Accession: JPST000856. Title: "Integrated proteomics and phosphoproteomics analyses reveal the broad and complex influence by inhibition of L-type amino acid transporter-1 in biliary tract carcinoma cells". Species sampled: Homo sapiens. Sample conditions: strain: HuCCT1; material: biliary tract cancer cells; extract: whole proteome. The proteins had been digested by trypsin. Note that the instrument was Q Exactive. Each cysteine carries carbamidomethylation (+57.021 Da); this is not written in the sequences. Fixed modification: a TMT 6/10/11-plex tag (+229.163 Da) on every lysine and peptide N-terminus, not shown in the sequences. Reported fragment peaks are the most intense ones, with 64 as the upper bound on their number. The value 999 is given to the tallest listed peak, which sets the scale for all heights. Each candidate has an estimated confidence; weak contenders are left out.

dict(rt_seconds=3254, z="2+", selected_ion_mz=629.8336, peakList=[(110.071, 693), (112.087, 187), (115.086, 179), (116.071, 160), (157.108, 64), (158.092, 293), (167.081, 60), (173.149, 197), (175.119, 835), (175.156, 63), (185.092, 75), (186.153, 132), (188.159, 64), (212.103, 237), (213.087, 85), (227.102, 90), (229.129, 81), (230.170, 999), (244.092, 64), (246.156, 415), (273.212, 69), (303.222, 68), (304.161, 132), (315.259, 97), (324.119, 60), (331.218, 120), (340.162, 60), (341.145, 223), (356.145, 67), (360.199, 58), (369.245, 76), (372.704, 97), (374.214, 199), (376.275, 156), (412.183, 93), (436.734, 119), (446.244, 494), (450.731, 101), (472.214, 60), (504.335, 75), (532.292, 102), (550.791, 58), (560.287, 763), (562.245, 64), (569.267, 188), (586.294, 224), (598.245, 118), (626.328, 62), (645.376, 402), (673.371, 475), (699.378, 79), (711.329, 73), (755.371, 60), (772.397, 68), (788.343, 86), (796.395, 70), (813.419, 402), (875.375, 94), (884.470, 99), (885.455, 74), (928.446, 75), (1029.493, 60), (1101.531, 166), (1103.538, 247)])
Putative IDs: {"TDNLPN(deam)QAR": "75%", "TDNLPNQ(deam)AR": "25%"}
Same sequence; the site is what is uncertain.
Protein match: Polypyrimidine tract-binding protein 3 (PTBP3, O95758); Taxon: Homo sapiens
Matched peaks under the best match:
112.087  immonium R-17
157.108  y1-18
158.092  y1-17
175.119  y1
185.092  int(PN(deam)-28)
213.087  int(PN(deam))
229.129  y2-17
230.170  intact tag
244.092  int(N(deam)Q)
246.156  y2
303.222  a1
331.218  b1
341.145  int(PN(deam)Q)
374.214  y3
412.183  int(PN(deam)QA)
446.244  b2
472.214  y4-17
532.292  a3
560.287  b3
569.267  y5-17
586.294  y5
645.376  a4
673.371  b4
699.378  y6
796.395  y7-17
813.419  y7
885.455  b6
928.446  y8